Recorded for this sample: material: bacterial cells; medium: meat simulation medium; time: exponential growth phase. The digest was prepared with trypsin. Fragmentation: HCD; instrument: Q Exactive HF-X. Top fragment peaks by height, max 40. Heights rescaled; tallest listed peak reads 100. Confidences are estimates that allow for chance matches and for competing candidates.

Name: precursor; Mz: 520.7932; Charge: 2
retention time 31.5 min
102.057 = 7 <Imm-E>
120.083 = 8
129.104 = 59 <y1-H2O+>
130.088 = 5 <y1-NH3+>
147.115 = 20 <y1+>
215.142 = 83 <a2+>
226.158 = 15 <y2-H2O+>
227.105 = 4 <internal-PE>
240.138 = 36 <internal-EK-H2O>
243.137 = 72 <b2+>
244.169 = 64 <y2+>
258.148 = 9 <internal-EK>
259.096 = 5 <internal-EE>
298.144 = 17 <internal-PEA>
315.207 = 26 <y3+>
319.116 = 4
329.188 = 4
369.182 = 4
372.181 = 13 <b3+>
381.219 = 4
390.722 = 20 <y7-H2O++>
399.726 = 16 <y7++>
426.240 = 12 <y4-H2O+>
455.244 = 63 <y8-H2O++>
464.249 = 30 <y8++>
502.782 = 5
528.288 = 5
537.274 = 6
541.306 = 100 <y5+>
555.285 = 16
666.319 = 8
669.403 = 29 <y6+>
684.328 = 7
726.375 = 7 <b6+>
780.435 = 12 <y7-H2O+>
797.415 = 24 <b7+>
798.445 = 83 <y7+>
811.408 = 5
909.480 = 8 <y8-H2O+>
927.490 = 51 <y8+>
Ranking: {"IEEKPEAPK": "99%"}
Precursor error: +16.2 ppm | Bond coverage: 7 of 8 | Protein match: Glucose-1-phosphate thymidylyltransferase (rfbA, A0A2R7ZXY9) | Measured neutral mass: 1039.572 Da | Cleavage: one end was not made by the enzyme | Stretches of unproven order: P5-E6